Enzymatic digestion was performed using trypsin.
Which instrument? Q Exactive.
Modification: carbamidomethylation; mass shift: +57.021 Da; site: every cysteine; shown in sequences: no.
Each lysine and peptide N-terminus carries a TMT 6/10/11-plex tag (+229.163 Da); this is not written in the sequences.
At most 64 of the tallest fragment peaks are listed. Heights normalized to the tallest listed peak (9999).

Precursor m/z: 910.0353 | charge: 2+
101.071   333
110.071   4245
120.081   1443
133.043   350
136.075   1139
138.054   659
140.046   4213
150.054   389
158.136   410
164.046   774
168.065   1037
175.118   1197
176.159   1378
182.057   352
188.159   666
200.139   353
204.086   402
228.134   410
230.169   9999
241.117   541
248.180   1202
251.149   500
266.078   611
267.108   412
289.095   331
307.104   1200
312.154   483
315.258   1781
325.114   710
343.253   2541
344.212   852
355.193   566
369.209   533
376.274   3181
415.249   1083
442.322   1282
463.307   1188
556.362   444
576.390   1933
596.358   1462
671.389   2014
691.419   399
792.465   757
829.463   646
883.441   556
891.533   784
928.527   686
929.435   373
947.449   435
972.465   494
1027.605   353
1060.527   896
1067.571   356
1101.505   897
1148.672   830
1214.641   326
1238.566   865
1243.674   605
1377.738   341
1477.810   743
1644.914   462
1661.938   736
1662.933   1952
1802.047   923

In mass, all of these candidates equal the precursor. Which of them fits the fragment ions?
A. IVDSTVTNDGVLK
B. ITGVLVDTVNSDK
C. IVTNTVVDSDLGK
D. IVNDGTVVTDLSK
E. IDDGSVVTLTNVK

D
b and y ions matched: 4 for A, 2 for B, 4 for C, 16 for D and 2 for E.

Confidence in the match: very high
Peak annotations:
376.274  y1
463.307  y2
576.390  y3
691.419  y4
792.465  y5
891.533  y6
1148.672  y9
1377.738  y11
343.253  b1
442.322  b2
556.362  b3
671.389  b4
829.463  b6
928.527  b7
1027.605  b8
1243.674  b10
315.258  a1
230.169  whole tag